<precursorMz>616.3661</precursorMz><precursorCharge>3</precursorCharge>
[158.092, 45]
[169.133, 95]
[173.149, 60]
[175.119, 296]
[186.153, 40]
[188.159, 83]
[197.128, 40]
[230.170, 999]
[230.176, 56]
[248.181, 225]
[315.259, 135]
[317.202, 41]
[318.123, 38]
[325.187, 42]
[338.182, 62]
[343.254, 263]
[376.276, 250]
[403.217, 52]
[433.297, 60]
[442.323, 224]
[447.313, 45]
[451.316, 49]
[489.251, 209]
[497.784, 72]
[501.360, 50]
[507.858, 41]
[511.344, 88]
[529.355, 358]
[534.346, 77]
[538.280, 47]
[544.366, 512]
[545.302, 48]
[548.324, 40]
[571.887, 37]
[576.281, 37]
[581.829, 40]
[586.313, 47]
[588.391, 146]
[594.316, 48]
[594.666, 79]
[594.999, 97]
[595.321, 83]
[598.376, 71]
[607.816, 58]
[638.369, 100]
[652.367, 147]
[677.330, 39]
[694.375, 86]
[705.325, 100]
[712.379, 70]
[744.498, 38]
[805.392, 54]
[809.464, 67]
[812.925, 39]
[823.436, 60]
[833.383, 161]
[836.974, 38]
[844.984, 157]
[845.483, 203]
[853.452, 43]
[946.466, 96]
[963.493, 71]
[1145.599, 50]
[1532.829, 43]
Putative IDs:
1. (+229.16)-GSDSEQLK(+229.16)PAK(+229.16) - 98%
Modifications: a TMT 6/10/11-plex tag on the N-terminus, a TMT 6/10/11-plex tag on K8 and a TMT 6/10/11-plex tag on K11 | Theoretical neutral mass: 1846.0769 Da | Share of listed intensity explained: 39% | Bond coverage: 8 of 10 | Precursor neutral mass: 1846.076 Da
Peaks accounted for:
[158.092, 45] "?"
[169.133, 95] "?"
[173.149, 60] "?"
[175.119, 296] "?"
[186.153, 40] "?"
[188.159, 83] "?"
[197.128, 40] "?"
[230.170, 999] "tag ion"
[230.176, 56] "?"
[248.181, 225] "?"
[315.259, 135] "?"
[317.202, 41] "?"
[318.123, 38] "?"
[325.187, 42] "?"
[338.182, 62] "?"
[343.254, 263] "?"
[376.276, 250] "y(1)"
[403.217, 52] "?"
[433.297, 60] "?"
[442.323, 224] "?"
[447.313, 45] "y(2)"
[451.316, 49] "y(4)(2+)"
[489.251, 209] "b(3)"
[497.784, 72] "?"
[501.360, 50] "?"
[507.858, 41] "y(5)(2+)"
[511.344, 88] "?"
[529.355, 358] "?"
[534.346, 77] "?"
[538.280, 47] "?"
[544.366, 512] "y(3)"
[545.302, 48] "?"
[548.324, 40] "?"
[571.887, 37] "y(6)(2+)"
[576.281, 37] "b(4)"
[581.829, 40] "?"
[586.313, 47] "?"
[588.391, 146] "?"
[594.316, 48] "?"
[594.666, 79] "?"
[594.999, 97] "?"
[595.321, 83] "?"
[598.376, 71] "?"
[607.816, 58] "?"
[638.369, 100] "?"
[652.367, 147] "b(8)(2+)"
[677.330, 39] "a(5)"
[694.375, 86] "?"
[705.325, 100] "b(5)"
[712.379, 70] "?"
[744.498, 38] "?"
[805.392, 54] "a(6)"
[809.464, 67] "?"
[812.925, 39] "?"
[823.436, 60] "?"
[833.383, 161] "b(6)"
[836.974, 38] "?"
[844.984, 157] "?"
[845.483, 203] "?"
[853.452, 43] "?"
[946.466, 96] "b(7)"
[963.493, 71] "?"
[1145.599, 50] "?"
[1532.829, 43] "?"

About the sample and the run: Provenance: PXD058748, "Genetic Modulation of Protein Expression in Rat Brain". The analysed material came from Rattus norvegicus. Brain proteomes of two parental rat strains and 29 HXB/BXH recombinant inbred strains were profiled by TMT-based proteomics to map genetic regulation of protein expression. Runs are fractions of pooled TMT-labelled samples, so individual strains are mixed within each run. The sample: material: whole brain. Peptides were generated by digestion with trypsin. The measurements used Orbitrap Fusion as the mass spectrometer and HCD for fragmentation.